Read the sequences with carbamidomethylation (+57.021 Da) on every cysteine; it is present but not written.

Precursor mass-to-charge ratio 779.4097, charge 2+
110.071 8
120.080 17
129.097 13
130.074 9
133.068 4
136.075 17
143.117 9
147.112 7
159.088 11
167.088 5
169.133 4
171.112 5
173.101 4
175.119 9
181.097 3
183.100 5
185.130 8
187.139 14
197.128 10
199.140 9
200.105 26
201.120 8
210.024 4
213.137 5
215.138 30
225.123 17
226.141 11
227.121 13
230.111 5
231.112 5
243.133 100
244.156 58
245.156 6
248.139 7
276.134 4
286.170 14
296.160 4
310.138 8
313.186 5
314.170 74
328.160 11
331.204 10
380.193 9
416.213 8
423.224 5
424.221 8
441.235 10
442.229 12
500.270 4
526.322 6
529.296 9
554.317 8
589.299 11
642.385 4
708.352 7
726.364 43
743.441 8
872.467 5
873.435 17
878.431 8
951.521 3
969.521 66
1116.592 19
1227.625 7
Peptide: [Formyl]-TLAQFPETLLGDPK (leaning, 75%) / T[Formyl]LAQFPETLLGDPK (doubtful, 10%)
Protein match: Potassium voltage-gated channel subfamily A member 2 (Kcna2, P63141)
Position in protein: 50-63
Precursor neutral mass: 1556.805 Da
Identified fragments, assuming the first: [(243.133, "b2"), (314.170, "b3"), (969.521, "y9"), (215.138, "a2"), (1116.592, "y10"), (120.080, "immonium F"), (225.123, "b2-H2O"), (442.229, "b4"), (589.299, "b5"), (441.235, "int PETL"), (529.296, "y5"), (143.117, "int LG-CO"), (416.213, "y4"), (554.317, "int PETLL"), (424.221, "b4-H2O"), (248.139, "int QF-CO"), (1227.625, "y11-NH3"), (147.112, "y1"), (171.112, "int LG"), (313.186, "int LAQ"), (872.467, "y8"), (276.134, "int QF"), (296.160, "b3-H2O"), (642.385, "y6"), (951.521, "y9-H2O")]

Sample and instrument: In terms of species, the sample is from Mus musculus. Sample details: extract: anti-Kv1.2 immunoprecipitate (CHAPS-solubilised). Proteolytic enzyme: trypsin. Instrument used: Q Exactive.